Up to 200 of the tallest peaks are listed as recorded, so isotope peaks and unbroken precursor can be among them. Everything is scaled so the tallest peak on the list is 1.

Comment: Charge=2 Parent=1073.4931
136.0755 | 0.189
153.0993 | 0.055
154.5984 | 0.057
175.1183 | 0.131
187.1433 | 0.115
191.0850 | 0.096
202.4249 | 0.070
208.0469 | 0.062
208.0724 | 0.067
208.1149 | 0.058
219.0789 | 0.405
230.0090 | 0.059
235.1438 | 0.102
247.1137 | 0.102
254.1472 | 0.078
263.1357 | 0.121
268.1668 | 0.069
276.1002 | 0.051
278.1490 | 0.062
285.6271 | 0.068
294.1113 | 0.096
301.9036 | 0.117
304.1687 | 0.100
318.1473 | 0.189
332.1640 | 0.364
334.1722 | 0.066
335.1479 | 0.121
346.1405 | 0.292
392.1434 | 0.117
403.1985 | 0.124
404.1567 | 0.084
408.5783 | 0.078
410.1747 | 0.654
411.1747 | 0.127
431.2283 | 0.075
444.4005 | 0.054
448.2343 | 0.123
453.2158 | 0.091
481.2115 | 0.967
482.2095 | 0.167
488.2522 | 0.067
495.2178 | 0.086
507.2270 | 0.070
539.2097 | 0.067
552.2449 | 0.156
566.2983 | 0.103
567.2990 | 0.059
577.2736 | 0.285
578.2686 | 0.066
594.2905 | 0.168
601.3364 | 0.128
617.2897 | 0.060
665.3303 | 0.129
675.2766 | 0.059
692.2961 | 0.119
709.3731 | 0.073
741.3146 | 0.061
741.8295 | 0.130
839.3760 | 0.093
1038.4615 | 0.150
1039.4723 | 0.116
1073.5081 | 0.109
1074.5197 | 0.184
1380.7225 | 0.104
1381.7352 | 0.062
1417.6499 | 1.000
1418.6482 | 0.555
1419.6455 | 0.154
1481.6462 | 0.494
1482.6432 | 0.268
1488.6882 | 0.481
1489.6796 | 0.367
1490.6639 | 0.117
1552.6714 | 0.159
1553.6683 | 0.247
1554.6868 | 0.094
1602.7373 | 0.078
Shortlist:
- YVM(+15.99)AIAPAQM(+15.99)AQFDEIC(+57.02)R: firm
PTMs: oxidation on M3, oxidation on M10 and carbamidomethylation on C17
Elemental formula: C92H144N24O29S3
Precursor mass error: +1.1 ppm
Matched intensity: 67%
Order not fixed by the main ion series: Y1-V2, P7-M10, A11-Q12
Marked peaks: imm. Y 136.0755, y1 175.1183, a2 235.1438, b2 263.1357, int(VM(+15.99)A) 318.1473, int(M(+15.99)AI) 332.1640, y2 335.1479, int(FDE) 392.1434, int(M(+15.99)AIA) 403.1985, b3 410.1747, b3 iso1 411.1747, int(VM(+15.99)AI) 431.2283, y3 448.2343, a4 453.2158, b4 481.2115, a5 566.2983, a5 iso1 567.2990, y4 577.2736, b5 594.2905, b6 665.3303, y5-NH3 675.2766, y5 692.2961, y12^2 741.3146, y6 839.3760, y8 1038.4615, y8 iso1 1039.4723, y12-CH4SO 1417.6499, y12-CH4SO iso1 1418.6482, y12-CH4SO iso2 1419.6455, y12 1481.6462, y12 iso1 1482.6432, y13-CH4SO 1488.6882, y13-CH4SO iso1 1489.6796, y13 1552.6714, y13 iso1 1553.6683

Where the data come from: Digestion was done with trypsin. Peptides were fragmented with HCD and the spectra were recorded on Q Exactive.